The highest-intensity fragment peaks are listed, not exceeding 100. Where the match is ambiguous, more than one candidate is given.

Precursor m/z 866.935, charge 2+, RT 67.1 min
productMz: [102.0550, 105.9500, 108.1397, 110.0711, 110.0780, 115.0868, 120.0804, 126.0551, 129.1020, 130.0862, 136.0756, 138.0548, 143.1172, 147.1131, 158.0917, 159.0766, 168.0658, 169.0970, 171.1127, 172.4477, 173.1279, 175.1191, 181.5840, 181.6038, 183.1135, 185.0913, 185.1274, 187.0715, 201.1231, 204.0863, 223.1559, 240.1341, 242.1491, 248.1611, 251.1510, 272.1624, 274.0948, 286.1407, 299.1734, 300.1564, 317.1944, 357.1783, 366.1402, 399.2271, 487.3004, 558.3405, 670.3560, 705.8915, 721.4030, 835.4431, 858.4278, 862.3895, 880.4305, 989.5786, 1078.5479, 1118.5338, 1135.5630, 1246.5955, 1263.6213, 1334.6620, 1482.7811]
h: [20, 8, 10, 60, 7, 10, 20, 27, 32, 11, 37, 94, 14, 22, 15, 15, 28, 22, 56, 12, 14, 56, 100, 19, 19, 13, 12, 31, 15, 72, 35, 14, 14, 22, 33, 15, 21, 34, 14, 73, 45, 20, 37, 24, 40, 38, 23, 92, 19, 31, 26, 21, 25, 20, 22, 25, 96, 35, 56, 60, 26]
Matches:
#1 LGEVAQGNENYAGIAAR (confident)
Modifications: none; Monoisotopic mass: 1731.8540 Da; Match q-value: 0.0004; From protein: Talin-1 (TLN1, Q9Y490); Protein's organism: Homo sapiens; Measured neutral mass: 1731.855 Da; Cleavage: one end was not made by the enzyme
Ion assignments:
  1135.5630 y11
  300.1564 b3
  1334.6620 y13
  171.1127 b2
  175.1191 y1
  1263.6213 y12
  317.1944 y3
  487.3004 y5
  558.3405 y6
  136.0756 imm Y
  1246.5955 y12-NH3
  286.1407 internal GEV
  187.0715 internal GE
  835.4431 y8
  858.4278 p-NH3 2+
  880.4305 b9-H2O
  1118.5338 y11-NH3
  399.2271 b4
  1078.5479 y10
  102.0550 imm E
  357.1783 internal GEVA
  721.4030 y7
  158.0917 y1-NH3
  159.0766 internal GE-CO
  272.1624 a3
  242.1491 internal AGI
  299.1734 internal VAQ
  143.1172 a2
  185.1274 internal IA

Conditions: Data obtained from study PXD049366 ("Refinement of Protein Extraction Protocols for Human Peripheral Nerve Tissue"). The sample material stems from Homo sapiens. Sample conditions: material: sural nerve tissue, fresh frozen; extract: RIPA buffer then 8 M urea, Bullet Blender; dose: 10000 µg tissue. The proteins underwent trypsin digestion. Peptides were fragmented with HCD and the spectra were recorded on Orbitrap Eclipse.